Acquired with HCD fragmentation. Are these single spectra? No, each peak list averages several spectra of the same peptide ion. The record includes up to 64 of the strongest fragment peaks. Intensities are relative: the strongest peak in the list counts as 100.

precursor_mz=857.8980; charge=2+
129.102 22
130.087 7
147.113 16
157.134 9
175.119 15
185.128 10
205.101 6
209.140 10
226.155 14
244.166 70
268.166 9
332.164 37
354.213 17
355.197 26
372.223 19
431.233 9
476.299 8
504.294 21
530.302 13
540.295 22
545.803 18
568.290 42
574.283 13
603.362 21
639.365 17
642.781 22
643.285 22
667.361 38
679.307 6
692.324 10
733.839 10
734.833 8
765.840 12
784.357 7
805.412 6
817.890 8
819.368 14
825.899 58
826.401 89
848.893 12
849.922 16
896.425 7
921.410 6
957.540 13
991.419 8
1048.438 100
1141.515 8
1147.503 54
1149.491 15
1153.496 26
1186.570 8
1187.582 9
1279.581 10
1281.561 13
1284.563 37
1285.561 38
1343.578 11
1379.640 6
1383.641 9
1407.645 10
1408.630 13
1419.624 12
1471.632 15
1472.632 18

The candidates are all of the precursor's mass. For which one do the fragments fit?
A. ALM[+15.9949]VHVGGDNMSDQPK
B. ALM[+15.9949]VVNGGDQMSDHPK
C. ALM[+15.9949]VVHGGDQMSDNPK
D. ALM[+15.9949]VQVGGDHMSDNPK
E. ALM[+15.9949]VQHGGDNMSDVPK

A, ALM[+15.9949]VHVGGDNMSDQPK. Matched b and y ions per candidate: 22 for A, 12 for B, 18 for C, 12 for D and 11 for E.

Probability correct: 0.99
Identified fragments: 129.10 is y_1-H2O, 130.09 is y_1-NH3, 147.11 is y_1, 157.13 is a_2, 185.13 is b_2, 226.16 is y_2-H2O, 244.17 is y_2, 268.17 is b_3-CH4SO, 332.16 is b_3, 354.21 is y_3-H2O, 355.20 is y_3-NH3, 372.22 is y_3, 431.23 is b_4, 504.29 is b_5-CH4SO, 540.30 is a_5, 568.29 is b_5, 574.28 is y_5, 603.36 is b_6-CH4SO, 639.37 is a_6, 642.78 is y_12^2, 643.29 is y_12^2+i, 667.36 is b_6, 692.32 is y_13^2, 733.84 is y_14-CH4SO^2, 765.84 is y_14^2, 819.37 is y_7, 825.90 is precursor-CH4SO^2, 826.40 is precursor-CH4SO^2+i, 848.89 is precursor-H2O^2, 896.43 is b_9, 991.42 is y_9, 1048.44 is y_10, 1141.52 is b_11, 1147.50 is y_11, 1279.58 is b_13-CH4SO, 1284.56 is y_12, 1285.56 is y_12+i, 1343.58 is b_13, 1383.64 is y_13, 1407.65 is b_14-CH4SO, 1408.63 is b_14-CH4SO+i, 1471.63 is b_14, 1472.63 is b_14+i